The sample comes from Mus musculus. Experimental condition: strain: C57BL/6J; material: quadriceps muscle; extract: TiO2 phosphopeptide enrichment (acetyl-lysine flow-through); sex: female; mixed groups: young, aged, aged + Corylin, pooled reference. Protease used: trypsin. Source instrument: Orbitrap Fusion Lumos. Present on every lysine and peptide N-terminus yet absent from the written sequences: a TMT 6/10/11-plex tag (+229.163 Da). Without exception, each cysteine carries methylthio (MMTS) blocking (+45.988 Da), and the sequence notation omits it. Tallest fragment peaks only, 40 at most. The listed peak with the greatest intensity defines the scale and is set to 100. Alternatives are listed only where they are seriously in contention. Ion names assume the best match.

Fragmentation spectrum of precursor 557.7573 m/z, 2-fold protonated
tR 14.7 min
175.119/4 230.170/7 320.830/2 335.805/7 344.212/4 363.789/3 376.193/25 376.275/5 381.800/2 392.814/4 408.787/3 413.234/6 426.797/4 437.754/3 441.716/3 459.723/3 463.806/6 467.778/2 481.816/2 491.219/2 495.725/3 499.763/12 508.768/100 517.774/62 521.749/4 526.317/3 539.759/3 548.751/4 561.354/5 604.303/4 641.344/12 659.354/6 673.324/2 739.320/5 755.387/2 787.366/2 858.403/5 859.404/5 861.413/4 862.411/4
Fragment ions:
175.119 y1 +R
376.193 y4 +GGS
491.219 y5 +D
604.303 y6 +L
344.212 b1 +N
739.320 b4 +S[Phospho]LD
673.324 y7-H3PO4
413.234 b2-H3PO4
526.317 b3-H3PO4
641.344 b4-H3PO4
755.387 b6-H3PO4
508.768 precursor-H3PO4++
548.751 precursor-H2O++
230.170 whole tag
Candidate sequences: {"NS[Phospho]LDGGSR": 0.99}
Modified residues: phosphorylation on S2; Theoretical neutral mass: 1113.5019 Da; Error: -1.6 ppm; Explained intensity: 52%; Backbone bonds with an ion: 5 of 7; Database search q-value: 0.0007; Source protein: Kinesin-like protein KIF1C (Kif1c, O35071); Protein positions: 1030-1037; Neutral mass: 1113.500 Da; Order not shown by the fragments: G5-S7